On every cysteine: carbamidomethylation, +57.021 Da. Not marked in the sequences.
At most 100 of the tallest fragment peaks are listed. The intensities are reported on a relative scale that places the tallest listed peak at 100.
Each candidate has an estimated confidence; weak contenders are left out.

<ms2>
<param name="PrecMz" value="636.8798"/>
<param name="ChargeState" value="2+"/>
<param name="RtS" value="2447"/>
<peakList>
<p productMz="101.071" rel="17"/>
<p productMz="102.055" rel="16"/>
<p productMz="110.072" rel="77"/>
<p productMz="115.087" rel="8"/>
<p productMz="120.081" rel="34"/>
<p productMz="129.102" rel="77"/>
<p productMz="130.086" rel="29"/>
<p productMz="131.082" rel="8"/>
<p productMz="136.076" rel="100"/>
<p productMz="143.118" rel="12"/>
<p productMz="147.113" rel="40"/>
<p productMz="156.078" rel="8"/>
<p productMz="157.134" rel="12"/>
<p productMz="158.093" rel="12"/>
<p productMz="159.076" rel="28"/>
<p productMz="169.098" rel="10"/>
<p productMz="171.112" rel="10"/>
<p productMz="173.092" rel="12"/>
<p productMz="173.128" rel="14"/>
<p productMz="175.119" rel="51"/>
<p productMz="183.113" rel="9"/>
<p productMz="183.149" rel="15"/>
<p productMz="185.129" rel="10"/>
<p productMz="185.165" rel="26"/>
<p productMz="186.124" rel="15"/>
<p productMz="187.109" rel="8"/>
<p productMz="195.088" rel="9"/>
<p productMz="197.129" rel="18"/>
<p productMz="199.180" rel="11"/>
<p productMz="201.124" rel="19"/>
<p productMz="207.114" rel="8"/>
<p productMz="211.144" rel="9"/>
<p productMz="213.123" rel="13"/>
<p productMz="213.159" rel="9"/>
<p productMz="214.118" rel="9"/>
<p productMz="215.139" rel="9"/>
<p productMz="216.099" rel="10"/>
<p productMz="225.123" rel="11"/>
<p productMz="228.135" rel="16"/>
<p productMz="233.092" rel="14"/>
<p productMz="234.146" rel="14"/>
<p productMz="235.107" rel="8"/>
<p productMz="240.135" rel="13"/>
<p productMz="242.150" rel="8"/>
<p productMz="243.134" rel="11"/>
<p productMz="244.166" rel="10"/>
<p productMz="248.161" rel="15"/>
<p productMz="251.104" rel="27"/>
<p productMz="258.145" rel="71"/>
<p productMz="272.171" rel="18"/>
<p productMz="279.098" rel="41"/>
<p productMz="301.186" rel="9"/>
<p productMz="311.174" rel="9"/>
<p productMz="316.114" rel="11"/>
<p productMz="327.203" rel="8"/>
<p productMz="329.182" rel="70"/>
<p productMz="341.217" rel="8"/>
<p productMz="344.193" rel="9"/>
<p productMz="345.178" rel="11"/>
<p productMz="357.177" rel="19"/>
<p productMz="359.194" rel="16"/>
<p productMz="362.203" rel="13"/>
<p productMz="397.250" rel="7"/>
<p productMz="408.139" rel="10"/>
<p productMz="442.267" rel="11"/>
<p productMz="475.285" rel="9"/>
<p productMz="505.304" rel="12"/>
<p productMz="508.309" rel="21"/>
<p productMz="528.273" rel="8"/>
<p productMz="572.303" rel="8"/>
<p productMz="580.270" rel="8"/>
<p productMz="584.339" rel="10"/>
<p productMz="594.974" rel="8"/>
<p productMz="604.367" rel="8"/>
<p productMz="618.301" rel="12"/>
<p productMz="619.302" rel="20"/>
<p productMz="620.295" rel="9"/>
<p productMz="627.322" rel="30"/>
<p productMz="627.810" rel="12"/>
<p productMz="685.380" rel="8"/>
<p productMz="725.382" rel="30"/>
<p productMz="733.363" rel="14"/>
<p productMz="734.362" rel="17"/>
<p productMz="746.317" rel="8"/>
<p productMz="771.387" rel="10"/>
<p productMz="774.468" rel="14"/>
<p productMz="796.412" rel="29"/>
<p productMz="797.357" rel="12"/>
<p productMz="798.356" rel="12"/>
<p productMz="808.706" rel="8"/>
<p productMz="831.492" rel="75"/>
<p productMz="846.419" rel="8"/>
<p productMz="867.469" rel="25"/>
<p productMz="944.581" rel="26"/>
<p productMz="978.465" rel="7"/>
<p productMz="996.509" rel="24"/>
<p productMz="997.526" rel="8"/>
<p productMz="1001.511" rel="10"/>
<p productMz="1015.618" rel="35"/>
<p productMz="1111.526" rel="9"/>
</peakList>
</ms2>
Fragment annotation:
E immonium: 102.055
y1-H2O+: 129.102
y1-NH3+: 130.086
a2+: 131.082
y1+: 147.113
b2+: 159.076
int. GVA: 228.135
b3-H2O+: 240.135
int. AIG: 242.150
y2+: 248.161
b3+: 258.145
a4+: 301.186
b4-H2O+: 311.174
int. GGIV: 327.203
b4+: 329.182
int. GVAI: 341.217
y3-H2O+: 359.194
b5+: 442.267
y4+: 505.304
y10++: 508.309
y5+: 604.367
y7+: 774.468
y8+: 831.492
y9+: 944.581
y10+: 1015.618
Likeliest peptide: TGVAIGGIVKETK [firm]
Modified residues: none
Monoisotopic mass: 1271.7449 Da
Share of listed intensity explained: 35%
Cleavages seen: 9 of 12
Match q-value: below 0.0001
Protein's organism: Mus musculus
Measured neutral mass: 1271.745 Da
Order not shown by the fragments: T1-G2, G7-I8, K10-E11

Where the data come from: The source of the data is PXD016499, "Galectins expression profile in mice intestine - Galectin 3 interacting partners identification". The sample is from Mus musculus. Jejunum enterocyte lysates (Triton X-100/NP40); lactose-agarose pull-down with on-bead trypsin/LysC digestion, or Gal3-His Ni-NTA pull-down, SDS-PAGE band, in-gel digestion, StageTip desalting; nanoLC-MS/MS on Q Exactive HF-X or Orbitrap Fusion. Experimental condition: strain: C57BL/6; material: jejunum enterocytes. Digest: trypsin. Tandem mass spectra were obtained by HCD.